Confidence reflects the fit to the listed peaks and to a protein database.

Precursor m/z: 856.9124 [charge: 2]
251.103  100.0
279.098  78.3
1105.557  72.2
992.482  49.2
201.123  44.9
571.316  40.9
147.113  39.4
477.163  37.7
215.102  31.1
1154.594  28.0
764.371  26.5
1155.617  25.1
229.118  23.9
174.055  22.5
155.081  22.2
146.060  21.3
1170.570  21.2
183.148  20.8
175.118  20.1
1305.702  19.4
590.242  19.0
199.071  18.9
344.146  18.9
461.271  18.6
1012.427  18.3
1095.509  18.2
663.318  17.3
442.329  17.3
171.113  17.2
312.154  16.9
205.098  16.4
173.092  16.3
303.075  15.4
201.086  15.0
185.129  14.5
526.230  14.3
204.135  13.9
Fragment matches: 147.113 -> y1 | 461.271 -> y4 | 663.318 -> y6 | 764.371 -> y7 | 992.482 -> y9 | 1105.557 -> y10 | 1305.702 -> y12 | 279.098 -> b2 | 477.163 -> b4-H2O | 590.242 -> b5-H2O | 251.103 -> a2 | 201.123 -> int SL | 229.118 -> int ID
First choice: DYESLIDLTSDSQVK (0.99)
Chemical formula: C73H117N17O30
Calculated mass: 1711.8152 Da
Backbone bonds with an ion: 8 of 14
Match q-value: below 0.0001
Measured neutral mass: 1711.810 Da

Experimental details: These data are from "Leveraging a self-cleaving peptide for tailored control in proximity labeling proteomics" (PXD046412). The sample was prepared from Homo sapiens. The sample: material: cells; extract: streptavidin pull-down of biotinylated proteins. The proteins were cleaved with trypsin. Data acquired on Q Exactive HF. Fragments with a clear isotope pattern were recalculated as singly charged ions.